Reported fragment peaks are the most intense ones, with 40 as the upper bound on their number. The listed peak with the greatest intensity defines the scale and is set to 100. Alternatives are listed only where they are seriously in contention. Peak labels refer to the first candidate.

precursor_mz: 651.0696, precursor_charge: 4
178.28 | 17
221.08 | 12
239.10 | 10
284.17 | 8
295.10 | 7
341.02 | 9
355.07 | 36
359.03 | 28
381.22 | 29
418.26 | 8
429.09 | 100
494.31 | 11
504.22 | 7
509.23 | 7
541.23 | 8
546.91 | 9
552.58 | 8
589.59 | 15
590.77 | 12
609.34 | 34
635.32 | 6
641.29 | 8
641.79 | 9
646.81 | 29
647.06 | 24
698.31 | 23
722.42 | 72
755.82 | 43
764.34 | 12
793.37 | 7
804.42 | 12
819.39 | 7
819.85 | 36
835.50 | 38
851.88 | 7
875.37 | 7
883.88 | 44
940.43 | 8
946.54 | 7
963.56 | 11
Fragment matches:
722.42 y6
883.88 b15++
755.82 b13++
835.50 y7
819.85 b14++
609.34 y5
381.22 y3
646.81 precursor-NH3++++
647.06 precursor-NH3++++ M+1
698.31 b12++
589.59 b15+++
590.77 b10++
494.31 y4
963.56 y8
546.91 b14+++
641.79 b11++ M+1
418.26 y7++
284.17 y2
940.43 b16++
641.29 b11++
504.22 b13+++
875.37 b15-NH3++
793.37 b7
946.54 y8-NH3
509.23 b9++
Proposed sequence: RGMM[+15.9949]TTVHSYTNDQQILDLPHK, probability 0.55 or RGM[+15.9949]MTTVHSYTNDQQILDLPHK, probability 0.45
Protein match: Glyceraldehyde-3-phosphate dehydrogenase 1 (gapA, P09124) | Protein's organism: Bacillus subtilis

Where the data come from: Sample from Bacillus subtilis subsp. subtilis str. 168. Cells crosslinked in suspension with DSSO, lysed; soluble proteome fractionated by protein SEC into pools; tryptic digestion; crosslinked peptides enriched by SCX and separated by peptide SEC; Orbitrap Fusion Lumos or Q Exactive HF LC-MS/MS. The protease here was trypsin. The instrument was Orbitrap Fusion Lumos.